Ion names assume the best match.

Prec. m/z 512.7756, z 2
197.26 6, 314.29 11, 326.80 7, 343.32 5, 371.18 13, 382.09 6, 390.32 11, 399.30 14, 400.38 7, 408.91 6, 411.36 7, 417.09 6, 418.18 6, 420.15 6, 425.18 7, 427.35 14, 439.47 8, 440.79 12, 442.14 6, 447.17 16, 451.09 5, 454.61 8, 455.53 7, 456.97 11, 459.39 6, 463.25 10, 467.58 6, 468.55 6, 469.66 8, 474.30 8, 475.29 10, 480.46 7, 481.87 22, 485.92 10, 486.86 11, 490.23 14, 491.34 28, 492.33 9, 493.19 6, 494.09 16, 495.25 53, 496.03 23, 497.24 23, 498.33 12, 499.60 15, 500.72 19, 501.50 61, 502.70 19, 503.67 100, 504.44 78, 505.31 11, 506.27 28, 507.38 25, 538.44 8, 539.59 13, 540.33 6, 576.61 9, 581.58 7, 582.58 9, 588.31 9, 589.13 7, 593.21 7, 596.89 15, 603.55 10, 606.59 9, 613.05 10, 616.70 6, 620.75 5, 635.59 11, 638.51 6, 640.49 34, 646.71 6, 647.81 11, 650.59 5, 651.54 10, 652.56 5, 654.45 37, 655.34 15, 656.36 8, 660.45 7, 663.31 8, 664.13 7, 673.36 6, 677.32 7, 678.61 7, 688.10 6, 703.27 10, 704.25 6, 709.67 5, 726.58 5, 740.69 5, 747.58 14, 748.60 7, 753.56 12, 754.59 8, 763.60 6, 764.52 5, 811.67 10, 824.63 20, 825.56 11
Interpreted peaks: a4 = 343.32, b4 = 371.18, y4 = 390.32, y5 = 491.34, y5+i = 492.33, precursor-H2O^2 = 503.67, b6 = 635.59, y6 = 654.45, y6+i = 655.34, y7 = 753.56, y8 = 824.63, y8+i = 825.56
Proposed peptides:
#1 VTAVYTGTGR (0.99)
Mods: none | Elemental formula: C44H73N13O15 | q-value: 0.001 | Observed mass: 1023.537 Da | Cleavage: one end was not made by the enzyme | Order taken from the database: V1-T2, G7-R10

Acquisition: Species: Selaginella moellendorffii. The sample: run type: fraction series; material: green tissue; extract: native protein extract, size exclusion chromatography; fraction: SEC fraction 26. Proteins were subjected to digestion with trypsin. Acquired on Orbitrap Fusion Lumos. Fragments were measured at unit resolution, so match them within 0.5 m/z.